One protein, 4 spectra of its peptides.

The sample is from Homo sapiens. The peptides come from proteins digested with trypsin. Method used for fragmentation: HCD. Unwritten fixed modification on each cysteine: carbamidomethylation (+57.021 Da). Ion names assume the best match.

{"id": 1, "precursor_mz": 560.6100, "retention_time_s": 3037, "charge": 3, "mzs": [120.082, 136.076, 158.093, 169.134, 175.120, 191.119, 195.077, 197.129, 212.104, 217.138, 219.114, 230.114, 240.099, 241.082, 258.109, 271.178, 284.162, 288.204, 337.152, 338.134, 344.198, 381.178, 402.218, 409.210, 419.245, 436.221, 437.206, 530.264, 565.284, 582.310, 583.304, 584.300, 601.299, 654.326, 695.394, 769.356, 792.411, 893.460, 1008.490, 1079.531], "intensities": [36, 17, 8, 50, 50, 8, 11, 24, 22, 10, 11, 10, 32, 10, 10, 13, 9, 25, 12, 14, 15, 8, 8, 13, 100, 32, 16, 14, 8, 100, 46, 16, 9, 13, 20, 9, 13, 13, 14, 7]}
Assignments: y3 419.245, y4 582.310, y1 175.120, int. PV-CO 169.134, immonium F 120.082, y2 288.204, int. PV 197.129, y5 695.394, immonium Y 136.076, b4 437.206, int. PVF 344.198, int. PVFAD 530.264, y8-NH3 1008.490, b3 338.134, y7-NH3 893.460, y6-NH3 792.411, a4 409.210, y2-NH3 271.178, int. FA 219.114, b2 241.082, y3-NH3 402.218, int. FA-CO 191.119, y1-NH3 158.093, y4-NH3 565.284, y9-NH3 1079.531
Proposed peptides: {"(-17.03)-QEPVFADTNIYMLR": "99%"}

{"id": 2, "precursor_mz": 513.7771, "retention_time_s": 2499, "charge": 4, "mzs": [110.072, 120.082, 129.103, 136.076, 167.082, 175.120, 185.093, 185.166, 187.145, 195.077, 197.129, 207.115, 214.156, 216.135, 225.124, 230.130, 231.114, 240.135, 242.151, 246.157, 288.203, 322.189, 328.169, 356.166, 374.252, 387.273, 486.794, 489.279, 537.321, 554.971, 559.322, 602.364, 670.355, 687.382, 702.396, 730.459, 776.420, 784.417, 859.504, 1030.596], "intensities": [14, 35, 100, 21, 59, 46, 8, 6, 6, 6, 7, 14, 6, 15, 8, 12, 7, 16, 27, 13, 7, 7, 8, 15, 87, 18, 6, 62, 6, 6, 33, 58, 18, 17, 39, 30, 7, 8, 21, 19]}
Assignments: y3 374.252, y4 489.279, y5 602.364, y1 175.120, y12 2+ 702.396, immonium F 120.082, y6 730.459, int. IQ 242.151, y7 859.504, b3-H2O 356.166, int. SK 216.135, y2 246.157, int. IQ-CO 214.156, y9 2+ 537.321, y8 2+ 486.794
Proposed peptides: {"EMIQFSKDTLEKIDKAR": "99%"}

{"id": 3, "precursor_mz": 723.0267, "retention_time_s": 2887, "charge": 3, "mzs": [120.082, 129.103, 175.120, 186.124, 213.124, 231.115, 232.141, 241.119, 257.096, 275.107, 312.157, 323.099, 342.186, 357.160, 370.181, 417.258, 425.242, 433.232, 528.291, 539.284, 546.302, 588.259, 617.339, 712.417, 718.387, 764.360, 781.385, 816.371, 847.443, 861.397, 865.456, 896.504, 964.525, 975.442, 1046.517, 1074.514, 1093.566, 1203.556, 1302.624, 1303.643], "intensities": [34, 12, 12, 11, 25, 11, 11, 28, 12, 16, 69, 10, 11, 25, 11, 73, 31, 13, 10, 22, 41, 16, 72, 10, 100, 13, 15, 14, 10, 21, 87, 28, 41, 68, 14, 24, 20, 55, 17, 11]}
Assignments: y7 718.387, y8 865.456, y4 417.258, y6 617.339, b8 975.442, b10 1203.556, y5 546.302, y9 964.525, immonium F 120.082, b9 1074.514, b7 861.397, y10 1093.566, b11 1302.624, b2 275.107, a9 1046.517, y8 2+ 433.232, b2-H2O 257.096, y1 175.120, b3-H2O 370.181, y2 232.141, int. GK 186.124, y5-H2O 528.291, y8-H2O 847.443
Proposed peptides: {"(+42.01)-MTIGRMENVEVFTAEGKGR": "99%"}

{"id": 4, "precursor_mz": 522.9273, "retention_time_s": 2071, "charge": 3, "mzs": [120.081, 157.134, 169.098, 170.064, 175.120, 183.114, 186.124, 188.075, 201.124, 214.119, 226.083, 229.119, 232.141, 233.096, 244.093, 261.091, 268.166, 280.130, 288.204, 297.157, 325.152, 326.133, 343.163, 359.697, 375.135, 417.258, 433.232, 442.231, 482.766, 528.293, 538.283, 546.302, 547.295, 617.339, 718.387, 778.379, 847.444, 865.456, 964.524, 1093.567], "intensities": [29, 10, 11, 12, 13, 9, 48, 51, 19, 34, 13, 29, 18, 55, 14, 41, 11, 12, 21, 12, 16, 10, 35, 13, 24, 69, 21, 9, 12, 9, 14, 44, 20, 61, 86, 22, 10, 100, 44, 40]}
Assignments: y8 865.456, y7 718.387, y4 417.258, y6 617.339, a2 233.096, int. GK 186.124, y9 964.524, y5 546.302, b2 261.091, y10 1093.567, int. ENV 343.163, int. NV 214.119, immonium F 120.081, int. VE 229.119, b3 375.135, y8 2+ 433.232, int. VE-CO 201.124, y2 232.141, int. ENV-H2O 325.152, y10-H2O 2+ 538.283, int. EN 244.093, y1 175.120, y7 2+ 359.697, int. EN-H2O 226.083, y9 2+ 482.766, y8-H2O 847.444, int. NVEV 442.231, y5-H2O 528.293
Proposed peptides: {"MENVEVFTAEGKGR": "99%"}

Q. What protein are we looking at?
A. Histone-lysine N-methyltransferase SMYD1 (SMYD1, Q8NB12).

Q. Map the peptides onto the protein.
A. MTIGRMENVEVFTAEGKGR (1-19), MENVEVFTAEGKGR (6-19), EMIQFSKDTLEKIDKAR (304-320), QEPVFADTNIYMLR (339-352).

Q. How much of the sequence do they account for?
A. 10%, that is 50 of 490 residues.